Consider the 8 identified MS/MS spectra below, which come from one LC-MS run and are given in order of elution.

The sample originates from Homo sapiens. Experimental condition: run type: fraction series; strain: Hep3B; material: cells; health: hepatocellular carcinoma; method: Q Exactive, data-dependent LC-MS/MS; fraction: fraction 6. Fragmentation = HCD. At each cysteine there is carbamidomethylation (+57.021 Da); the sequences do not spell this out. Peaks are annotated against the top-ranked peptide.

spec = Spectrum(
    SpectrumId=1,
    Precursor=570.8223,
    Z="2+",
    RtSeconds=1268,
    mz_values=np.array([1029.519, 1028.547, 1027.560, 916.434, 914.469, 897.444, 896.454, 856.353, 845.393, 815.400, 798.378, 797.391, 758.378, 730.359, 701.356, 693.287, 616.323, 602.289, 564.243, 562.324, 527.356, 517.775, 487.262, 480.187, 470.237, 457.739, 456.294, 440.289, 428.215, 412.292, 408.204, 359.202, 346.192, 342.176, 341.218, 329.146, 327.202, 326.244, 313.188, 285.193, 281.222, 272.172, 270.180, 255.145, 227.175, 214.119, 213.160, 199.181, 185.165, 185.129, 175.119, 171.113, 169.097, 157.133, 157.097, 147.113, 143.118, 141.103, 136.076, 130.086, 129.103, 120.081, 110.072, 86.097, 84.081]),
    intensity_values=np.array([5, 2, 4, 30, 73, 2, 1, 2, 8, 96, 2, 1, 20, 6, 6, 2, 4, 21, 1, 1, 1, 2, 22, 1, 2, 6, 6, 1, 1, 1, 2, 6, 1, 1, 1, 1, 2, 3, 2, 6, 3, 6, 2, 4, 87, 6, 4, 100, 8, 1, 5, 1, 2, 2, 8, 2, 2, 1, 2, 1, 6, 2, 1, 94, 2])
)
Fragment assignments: 175.12 y1 +R | 272.17 y2 +P | 359.20 y3 +S | 487.26 y4 +Q | 602.29 y5 +D | 701.36 y6 +V | 758.38 y7 +G | 815.40 y8 +G | 408.20 y8^2+ | 914.47 y9 +V | 457.74 y9^2+ | 1027.56 y10 +L | 227.18 b2 +LL | 326.24 b3 +V | 440.29 b5 +GG | 255.15 y2-NH3 | 342.18 y3-NH3 | 470.24 y4-NH3 | 797.39 y8-H2O | 798.38 y8-NH3 | 896.45 y9-H2O | 897.44 y9-NH3 | 199.18 a2 | 412.29 a5 | 129.10 internal-VG-CO | 157.10 internal-VG | 185.17 internal-LV-CO | 213.16 internal-LV | 214.12 internal-VGG | 270.18 internal-LVG | 313.19 internal-VGGV | 327.20 internal-LVGG | 329.15 internal-GGVD | 86.10 immonium L/I
Ranked matches:
1) LLVGGVDQSPR	firm, 99%
Molecular formula: C49H85N15O16 | Monoisotopic mass: 1139.6299 Da | Explained intensity: 85% | Bond coverage: 10 of 10 | Protein match: DNA replication licensing factor MCM7 (MCM7, P33993) | Location: 357-367 | Protein's organism: Homo sapiens

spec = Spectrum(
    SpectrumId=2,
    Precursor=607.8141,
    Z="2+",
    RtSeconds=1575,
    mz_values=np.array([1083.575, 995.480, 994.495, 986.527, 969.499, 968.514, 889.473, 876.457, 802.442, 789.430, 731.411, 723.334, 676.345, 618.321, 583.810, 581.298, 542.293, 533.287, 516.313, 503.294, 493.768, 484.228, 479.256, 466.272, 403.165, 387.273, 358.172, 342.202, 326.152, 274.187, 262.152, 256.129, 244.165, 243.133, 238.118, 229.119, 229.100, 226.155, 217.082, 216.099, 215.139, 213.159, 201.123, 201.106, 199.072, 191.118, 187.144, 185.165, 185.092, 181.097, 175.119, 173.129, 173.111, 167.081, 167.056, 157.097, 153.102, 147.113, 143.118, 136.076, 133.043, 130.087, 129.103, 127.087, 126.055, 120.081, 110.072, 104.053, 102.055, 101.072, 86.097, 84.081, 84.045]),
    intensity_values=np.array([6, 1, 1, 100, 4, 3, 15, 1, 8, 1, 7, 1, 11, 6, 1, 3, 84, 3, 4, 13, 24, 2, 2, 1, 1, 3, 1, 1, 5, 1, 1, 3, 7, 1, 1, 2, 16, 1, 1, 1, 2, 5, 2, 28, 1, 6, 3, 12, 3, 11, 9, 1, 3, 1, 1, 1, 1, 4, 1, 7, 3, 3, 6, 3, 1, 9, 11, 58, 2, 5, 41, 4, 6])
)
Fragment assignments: 175.12 y1 +R | 262.15 y2 +S | 503.29 y4 +QL | 618.32 y5 +D | 731.41 y6 +L | 802.44 y7 +A | 889.47 y8 +S | 986.53 y9 +P | 493.77 y9^2+ | 1083.58 y10 +P | 542.29 y10^2+ | 229.10 b2 +MP | 326.15 b3 +P | 484.23 b5 +SA | 968.51 y9-H2O | 969.50 y9-NH3 | 533.29 y10-H2O^2+ | 201.11 a2 | 157.10 internal-PS-CO | 167.08 internal-PS-H2O | 173.13 internal-LS-CO | 185.09 internal-PS | 201.12 internal-LS | 229.12 internal-LD | 238.12 internal-PSA-H2O | 256.13 internal-PSA | 84.05 immonium Q-NH3 | 86.10 immonium L/I | 101.07 immonium Q | 104.05 immonium M
Ranked matches:
1) MPPSALDQLSR	firm, 99%
Molecular formula: C51H87N15O17S | Monoisotopic mass: 1213.6125 Da | Explained intensity: 76% | Bond coverage: 9 of 10 | Protein match: Ubiquitin recognition factor in ER-associated degradation protein 1 (UFD1, Q92890) | Location: 48-58 | Protein's organism: Homo sapiens

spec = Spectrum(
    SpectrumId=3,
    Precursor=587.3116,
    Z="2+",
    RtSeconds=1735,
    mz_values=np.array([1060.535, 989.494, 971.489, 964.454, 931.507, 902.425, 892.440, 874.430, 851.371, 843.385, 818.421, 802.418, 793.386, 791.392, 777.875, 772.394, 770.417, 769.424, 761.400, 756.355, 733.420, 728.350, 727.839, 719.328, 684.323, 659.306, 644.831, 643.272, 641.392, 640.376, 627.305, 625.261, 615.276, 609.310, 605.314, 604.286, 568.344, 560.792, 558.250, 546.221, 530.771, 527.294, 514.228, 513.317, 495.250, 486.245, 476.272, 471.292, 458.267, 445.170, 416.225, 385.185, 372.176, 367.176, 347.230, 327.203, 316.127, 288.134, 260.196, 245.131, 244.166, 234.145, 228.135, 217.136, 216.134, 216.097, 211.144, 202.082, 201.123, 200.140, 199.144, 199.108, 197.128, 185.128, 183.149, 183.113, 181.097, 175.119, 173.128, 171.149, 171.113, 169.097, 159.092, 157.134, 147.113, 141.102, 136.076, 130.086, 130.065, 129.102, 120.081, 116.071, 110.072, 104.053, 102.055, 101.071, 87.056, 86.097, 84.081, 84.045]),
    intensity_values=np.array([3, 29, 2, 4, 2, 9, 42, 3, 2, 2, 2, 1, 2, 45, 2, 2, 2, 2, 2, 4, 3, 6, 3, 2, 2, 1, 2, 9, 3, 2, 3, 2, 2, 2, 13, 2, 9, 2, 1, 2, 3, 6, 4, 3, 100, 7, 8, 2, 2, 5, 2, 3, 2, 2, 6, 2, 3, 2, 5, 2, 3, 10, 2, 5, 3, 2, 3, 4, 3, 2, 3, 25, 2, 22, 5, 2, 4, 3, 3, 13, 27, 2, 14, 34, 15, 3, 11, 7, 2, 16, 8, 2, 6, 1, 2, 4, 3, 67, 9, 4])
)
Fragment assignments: 147.11 y1 +K | 234.15 y2 +S | 347.23 y3 +L | 476.27 y4 +E | 605.31 y5 +E | 791.39 y6 +W | 892.44 y7 +T | 989.49 y8 +P | 495.25 y8^2+ | 1060.54 y9 +A | 530.77 y9^2+ | 185.13 b2 +LA | 129.10 y1-H2O | 130.09 y1-NH3 | 216.13 y2-H2O | 874.43 y7-H2O | 971.49 y8-H2O | 486.25 y8-H2O^2+ | 157.13 a2 | 141.10 internal-AP-CO | 169.10 internal-AP | 171.11 internal-PT-CO | 173.13 internal-LS-CO | 181.10 internal-PT-H2O | 183.11 internal-LS-H2O | 199.11 internal-PT | 201.12 internal-LS | 288.13 internal-TW | 316.13 internal-WE | 367.18 internal-PTW-H2O | 372.18 internal-EEL | 385.19 internal-PTW | 445.17 internal-WEE | 514.23 internal-PTWE | 546.22 internal-TWEE | 643.27 internal-PTWEE | 756.36 internal-PTWEEL | 84.05 immonium E-H2O | 84.08 immonium K-NH3 | 86.10 immonium L/I | 102.06 immonium E | 159.09 immonium W
Ranked matches:
1) LAPTWEELSK	firm, 99%
Molecular formula: C54H84N12O17 | Monoisotopic mass: 1172.6077 Da | Explained intensity: 75% | Bond coverage: 9 of 9 | Protein match: Thioredoxin domain-containing protein 5 (TXNDC5, Q8NBS9) | Location: 356-365 | Protein's organism: Homo sapiens

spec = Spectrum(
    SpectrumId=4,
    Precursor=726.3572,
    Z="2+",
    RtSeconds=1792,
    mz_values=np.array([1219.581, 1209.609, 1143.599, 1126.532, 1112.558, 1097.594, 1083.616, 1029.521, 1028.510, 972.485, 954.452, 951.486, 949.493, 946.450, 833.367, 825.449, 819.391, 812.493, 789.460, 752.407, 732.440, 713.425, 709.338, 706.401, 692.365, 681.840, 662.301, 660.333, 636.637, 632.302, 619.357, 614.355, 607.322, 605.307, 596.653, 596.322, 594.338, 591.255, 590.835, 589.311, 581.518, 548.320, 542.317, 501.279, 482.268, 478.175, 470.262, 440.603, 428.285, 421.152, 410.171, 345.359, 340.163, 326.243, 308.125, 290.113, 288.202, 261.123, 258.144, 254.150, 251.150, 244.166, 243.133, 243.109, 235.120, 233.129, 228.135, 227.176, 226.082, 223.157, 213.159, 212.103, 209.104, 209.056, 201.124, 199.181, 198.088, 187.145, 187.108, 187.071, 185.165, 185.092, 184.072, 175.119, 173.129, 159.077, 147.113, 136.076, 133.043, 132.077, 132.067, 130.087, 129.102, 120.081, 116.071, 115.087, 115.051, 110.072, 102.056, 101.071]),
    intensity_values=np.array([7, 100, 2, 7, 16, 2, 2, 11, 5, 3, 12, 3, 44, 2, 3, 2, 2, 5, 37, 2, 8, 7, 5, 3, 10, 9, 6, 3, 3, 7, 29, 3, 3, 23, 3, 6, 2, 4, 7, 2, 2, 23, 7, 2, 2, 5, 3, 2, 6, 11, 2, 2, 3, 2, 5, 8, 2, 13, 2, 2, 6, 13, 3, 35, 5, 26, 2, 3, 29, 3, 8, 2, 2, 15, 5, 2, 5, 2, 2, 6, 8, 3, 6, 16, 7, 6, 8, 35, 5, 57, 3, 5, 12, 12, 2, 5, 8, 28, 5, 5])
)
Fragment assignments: 175.12 y1 +R | 288.20 y2 +I | 548.32 y4 +PY | 619.36 y5 +A | 732.44 y6 +I | 789.46 y7 +G | 949.49 y8 +C | 1112.56 y9 +Y | 1209.61 y10 +P | 605.31 y10^2+ | 243.11 b2 +NQ | 340.16 b3 +P | 833.37 b7 | 226.08 b2-NH3 | 233.13 internal-PY-CO | 261.12 internal-PY | 421.15 internal-PYC | 478.18 internal-PYCG | 662.30 internal-PYCGIA | 101.07 immonium Q | 133.04 immonium C(cam) | 136.08 immonium Y
Ranked matches:
1) NQPYCGIAPYIR	firm, 99%
Molecular formula: C65H98N18O18S | Monoisotopic mass: 1450.7027 Da | Explained intensity: 51% | Bond coverage: 9 of 11 | Protein match: U1 small nuclear ribonucleoprotein 70 kDa (SNRNP70, P08621) | Location: 35-46 | Protein's organism: Homo sapiens

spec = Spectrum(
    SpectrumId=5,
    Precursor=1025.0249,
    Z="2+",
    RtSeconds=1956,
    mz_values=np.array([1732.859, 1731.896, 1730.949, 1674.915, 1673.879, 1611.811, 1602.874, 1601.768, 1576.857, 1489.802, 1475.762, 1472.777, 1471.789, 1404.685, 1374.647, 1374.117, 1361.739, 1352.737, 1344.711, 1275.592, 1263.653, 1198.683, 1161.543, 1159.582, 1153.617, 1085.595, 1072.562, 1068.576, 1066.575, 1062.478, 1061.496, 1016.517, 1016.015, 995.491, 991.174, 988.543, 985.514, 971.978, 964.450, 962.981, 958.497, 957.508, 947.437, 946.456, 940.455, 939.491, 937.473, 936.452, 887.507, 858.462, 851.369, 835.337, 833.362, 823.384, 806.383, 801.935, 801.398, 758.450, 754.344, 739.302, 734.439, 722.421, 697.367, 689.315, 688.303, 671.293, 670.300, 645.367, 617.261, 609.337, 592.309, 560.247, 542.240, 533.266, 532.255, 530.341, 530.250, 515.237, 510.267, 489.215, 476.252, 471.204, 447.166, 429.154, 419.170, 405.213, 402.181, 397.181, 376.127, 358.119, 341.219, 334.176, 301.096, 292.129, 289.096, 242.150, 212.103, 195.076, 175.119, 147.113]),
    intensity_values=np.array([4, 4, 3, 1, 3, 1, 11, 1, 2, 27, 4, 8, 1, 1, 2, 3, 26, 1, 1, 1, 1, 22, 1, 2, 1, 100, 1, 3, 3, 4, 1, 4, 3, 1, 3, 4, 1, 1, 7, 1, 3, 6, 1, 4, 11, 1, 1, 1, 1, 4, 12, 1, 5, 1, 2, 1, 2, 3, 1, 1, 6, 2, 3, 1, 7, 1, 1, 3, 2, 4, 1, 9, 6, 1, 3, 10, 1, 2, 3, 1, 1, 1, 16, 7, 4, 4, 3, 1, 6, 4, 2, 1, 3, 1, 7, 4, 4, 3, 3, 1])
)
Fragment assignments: 147.11 y1 +K | 530.34 y4 +QVR | 645.37 y5 +D | 758.45 y6 +L | 887.51 y7 +E | 988.54 y8 +T | 1085.60 y9 +P | 1198.68 y10 +I | 1361.74 y11 +Y | 1489.80 y12 +Q | 1602.87 y13 +I | 801.94 y13^2+ | 1730.95 y15 +GA | 376.13 b4 | 447.17 b5 +A | 560.25 b6 +I | 688.30 b7 +Q | 851.37 b8 +Y | 964.45 b9 +I | 1061.50 b10 +P | 1404.69 b13 +TEL | 1068.58 y9-NH3 | 1344.71 y11-NH3 | 1471.79 y12-H2O | 1472.78 y12-NH3 | 937.47 y16-NH3^2+ | 301.10 b3-H2O | 358.12 b4-H2O | 429.15 b5-H2O | 542.24 b6-H2O | 670.30 b7-H2O | 833.36 b8-H2O | 946.46 b9-H2O | 947.44 b9-NH3 | 419.17 a5 | 532.26 a6 | 1016.02 parent-H2O^2+ | 1016.52 parent-NH3^2+ | 242.15 internal-IQ | 289.10 internal-CGA | 292.13 internal-QY | 402.18 internal-CGAI | 405.21 internal-IQY | 476.25 internal-AIQY
Ranked matches:
1) ASCGAIQYIPTELDQVRK	firm, 99%
Molecular formula: C88H145N25O29S | Monoisotopic mass: 2048.0361 Da | Explained intensity: 73% | Bond coverage: 13 of 17 | Protein match: Eukaryotic translation initiation factor 3 subunit M (EIF3M, Q7L2H7) | Location: 132-149 | Protein's organism: Homo sapiens

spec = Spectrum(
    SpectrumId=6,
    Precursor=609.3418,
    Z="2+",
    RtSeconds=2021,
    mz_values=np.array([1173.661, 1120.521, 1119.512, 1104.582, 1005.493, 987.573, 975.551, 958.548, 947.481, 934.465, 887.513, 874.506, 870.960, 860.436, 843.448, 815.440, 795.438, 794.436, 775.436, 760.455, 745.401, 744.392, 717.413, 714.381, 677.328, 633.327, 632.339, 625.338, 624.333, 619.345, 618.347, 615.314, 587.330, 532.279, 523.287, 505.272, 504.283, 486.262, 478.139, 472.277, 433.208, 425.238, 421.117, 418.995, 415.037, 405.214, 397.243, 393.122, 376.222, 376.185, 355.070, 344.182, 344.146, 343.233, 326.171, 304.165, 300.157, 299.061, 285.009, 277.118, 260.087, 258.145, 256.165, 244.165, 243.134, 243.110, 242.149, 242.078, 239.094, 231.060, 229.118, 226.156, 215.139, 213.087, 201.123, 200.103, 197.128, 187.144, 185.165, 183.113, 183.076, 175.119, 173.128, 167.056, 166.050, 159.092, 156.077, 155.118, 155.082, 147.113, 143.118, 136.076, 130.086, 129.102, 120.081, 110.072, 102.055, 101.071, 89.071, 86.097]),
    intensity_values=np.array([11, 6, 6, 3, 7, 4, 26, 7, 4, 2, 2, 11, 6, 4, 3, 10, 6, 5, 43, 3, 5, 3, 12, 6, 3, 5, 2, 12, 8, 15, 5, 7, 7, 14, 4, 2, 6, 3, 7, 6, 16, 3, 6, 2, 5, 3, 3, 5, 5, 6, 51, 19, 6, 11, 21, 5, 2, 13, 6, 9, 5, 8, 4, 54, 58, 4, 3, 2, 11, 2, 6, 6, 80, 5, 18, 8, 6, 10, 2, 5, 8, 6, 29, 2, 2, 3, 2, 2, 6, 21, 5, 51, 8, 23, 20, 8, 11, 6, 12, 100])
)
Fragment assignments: 147.11 y1 +K | 244.17 y2 +P | 343.23 y3 +V | 472.28 y4 +E | 619.35 y5 +F | 775.44 y7 +GV | 874.51 y8 +V | 975.55 y9 +T | 243.13 b2 +LE | 344.18 b3 +T | 129.10 y1-H2O | 130.09 y1-NH3 | 226.16 y2-H2O | 326.17 b3-H2O | 425.24 b4-H2O | 215.14 a2 | 173.13 internal-TV-CO | 183.11 internal-TV-H2O | 197.13 internal-VP | 201.12 internal-TV | 229.12 internal-EV | 256.17 internal-VGV | 258.15 internal-TVG | 277.12 internal-FE | 304.17 internal-GVF | 376.19 internal-VFE | 433.21 internal-GVFE | 86.10 immonium L/I | 102.06 immonium E | 120.08 immonium F
Ranked matches:
1) LETVGVFEVPK	firm, 99%
Molecular formula: C57H92N12O17 | Monoisotopic mass: 1216.6703 Da | Explained intensity: 58% | Bond coverage: 8 of 10 | Protein match: Polymerase delta-interacting protein 2 (POLDIP2, Q9Y2S7) | Location: 62-72 | Protein's organism: Homo sapiens

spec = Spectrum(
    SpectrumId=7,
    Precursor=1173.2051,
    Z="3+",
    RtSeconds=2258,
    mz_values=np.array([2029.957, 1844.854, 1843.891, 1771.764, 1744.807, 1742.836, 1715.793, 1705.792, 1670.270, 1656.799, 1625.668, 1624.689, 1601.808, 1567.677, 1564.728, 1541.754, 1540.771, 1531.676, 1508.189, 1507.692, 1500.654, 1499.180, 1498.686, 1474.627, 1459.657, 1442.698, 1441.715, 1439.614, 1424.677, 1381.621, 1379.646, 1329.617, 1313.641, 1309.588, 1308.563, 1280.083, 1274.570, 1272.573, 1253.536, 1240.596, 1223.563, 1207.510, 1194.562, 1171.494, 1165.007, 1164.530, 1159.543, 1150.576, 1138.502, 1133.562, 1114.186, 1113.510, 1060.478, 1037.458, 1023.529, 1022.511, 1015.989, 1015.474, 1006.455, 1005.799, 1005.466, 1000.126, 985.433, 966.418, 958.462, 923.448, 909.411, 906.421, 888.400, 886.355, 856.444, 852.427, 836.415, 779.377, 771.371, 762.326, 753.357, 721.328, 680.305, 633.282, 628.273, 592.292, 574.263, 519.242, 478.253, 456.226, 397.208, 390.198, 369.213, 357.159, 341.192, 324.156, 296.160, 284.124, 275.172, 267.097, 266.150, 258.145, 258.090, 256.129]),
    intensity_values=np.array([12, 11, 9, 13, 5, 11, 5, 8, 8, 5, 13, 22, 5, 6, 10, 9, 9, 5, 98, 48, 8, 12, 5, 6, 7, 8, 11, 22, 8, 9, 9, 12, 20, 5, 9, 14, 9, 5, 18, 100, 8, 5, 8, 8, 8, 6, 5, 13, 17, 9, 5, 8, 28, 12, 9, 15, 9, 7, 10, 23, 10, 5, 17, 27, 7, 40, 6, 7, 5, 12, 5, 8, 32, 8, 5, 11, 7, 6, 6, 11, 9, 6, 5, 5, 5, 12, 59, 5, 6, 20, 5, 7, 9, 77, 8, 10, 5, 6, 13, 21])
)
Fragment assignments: 341.19 y3 +GHK | 478.25 y4 +H | 592.29 y5 +N | 836.42 y7 +PF | 923.45 y8 +S | 1022.51 y9 +V | 1150.58 y10 +Q | 1313.64 y11 +Y | 1441.72 y12 +Q | 1540.77 y13 +V | 1742.84 y15 +SD | 1843.89 y16 +T | 2029.96 y17 +W | 1015.47 y17^2+ | 1280.08 y22^2+ | 1329.62 y23^2+ +V | 1507.69 y26^2+ +PCV | 906.42 y8-NH3 | 1133.56 y10-NH3 | 1424.68 y12-NH3 | 1498.69 y26-H2O^2+ | 1499.18 y26-NH3^2+ | 357.16 internal-PCV | 456.23 internal-PCVV | 628.27 internal-PCVVGD | 1508.19 y26^2+ M+1
Ranked matches:
1) (+43.01)-M(+15.99)EAIPCVVGDEEVWTSDVQYQVSPFNHGHK	good, 90%
Molecular formula: C153H225N41O51S2 | Monoisotopic mass: 3516.5715 Da | Explained intensity: 33% | Bond coverage: 16 of 29 | Protein match: Delta-1-pyrroline-5-carboxylate dehydrogenase, mitochondrial (ALDH4A1, P30038) | Location: 61-90 | Protein's organism: Homo sapiens

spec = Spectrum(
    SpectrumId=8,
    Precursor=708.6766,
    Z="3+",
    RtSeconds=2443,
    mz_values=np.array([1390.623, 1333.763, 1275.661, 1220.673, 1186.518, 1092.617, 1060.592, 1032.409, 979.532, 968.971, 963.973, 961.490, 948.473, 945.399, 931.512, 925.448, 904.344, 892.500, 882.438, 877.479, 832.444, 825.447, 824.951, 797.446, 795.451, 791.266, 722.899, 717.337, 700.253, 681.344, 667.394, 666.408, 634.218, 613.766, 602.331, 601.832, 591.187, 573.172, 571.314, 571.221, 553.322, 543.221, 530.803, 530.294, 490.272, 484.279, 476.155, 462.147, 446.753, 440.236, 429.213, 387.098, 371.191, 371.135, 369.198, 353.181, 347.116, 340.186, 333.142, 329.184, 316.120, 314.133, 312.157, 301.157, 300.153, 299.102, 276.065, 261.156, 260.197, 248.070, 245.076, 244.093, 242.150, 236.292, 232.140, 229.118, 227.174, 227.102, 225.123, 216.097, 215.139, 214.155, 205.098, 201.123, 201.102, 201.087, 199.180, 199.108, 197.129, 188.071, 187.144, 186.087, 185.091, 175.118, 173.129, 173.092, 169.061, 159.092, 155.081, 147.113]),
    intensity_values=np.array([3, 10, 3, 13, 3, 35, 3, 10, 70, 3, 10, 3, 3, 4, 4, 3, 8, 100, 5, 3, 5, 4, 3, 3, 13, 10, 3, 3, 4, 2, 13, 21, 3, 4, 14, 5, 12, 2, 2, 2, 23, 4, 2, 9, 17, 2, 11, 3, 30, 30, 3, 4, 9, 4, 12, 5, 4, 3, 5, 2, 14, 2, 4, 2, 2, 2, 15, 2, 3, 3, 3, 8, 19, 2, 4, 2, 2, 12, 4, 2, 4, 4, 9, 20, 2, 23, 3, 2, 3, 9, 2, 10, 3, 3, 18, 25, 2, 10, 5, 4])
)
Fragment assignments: 175.12 y1 +R | 232.14 y2 +G | 369.20 y3 +H | 440.24 y4 +A | 553.32 y5 +L | 666.41 y6 +L | 795.45 y7 +E | 892.50 y8 +P | 446.75 y8^2+ | 979.53 y9 +S | 490.27 y9^2+ | 1092.62 y10 +I | 1220.67 y11 +Q | 1333.76 y12 +L | 667.39 y12^2+ | 824.95 y14^2+ +WE | 201.09 b2 +AE | 316.12 b3 +D | 791.27 b6 +CWE | 904.34 b7 +L | 1032.41 b8 +Q | 601.83 y11-H2O^2+ | 602.33 y11-NH3^2+ | 722.90 y13-H2O^2+ | 173.09 a2 | 173.13 internal-IS-CO | 185.09 internal-SP | 199.11 internal-PE-CO | 199.18 internal-LL-CO | 201.12 internal-IS | 214.16 internal-LQ-CO | 227.10 internal-PE | 227.17 internal-LL | 242.15 internal-LQ | 245.08 internal-ED | 248.07 internal-DC-CO | 276.07 internal-DC | 314.13 internal-SPE | 329.18 internal-QIS | 340.19 internal-PEL | 347.12 internal-CW | 353.18 internal-ELQ-H2O | 371.19 internal-ELQ | 429.21 internal-WEL | 462.15 internal-DCW | 484.28 internal-ELQI | 591.19 internal-EDCW | 159.09 immonium W | 825.45 y14^2+ M+1
Ranked matches:
1) AEDCWELQISPELLAHGR	firm, 99%
Molecular formula: C92H142N26O30S | Monoisotopic mass: 2123.0106 Da | Explained intensity: 77% | Bond coverage: 15 of 17 | Protein match: Kinesin-like protein KIF22 (KIF22, Q14807) | Location: 572-589 | Protein's organism: Homo sapiens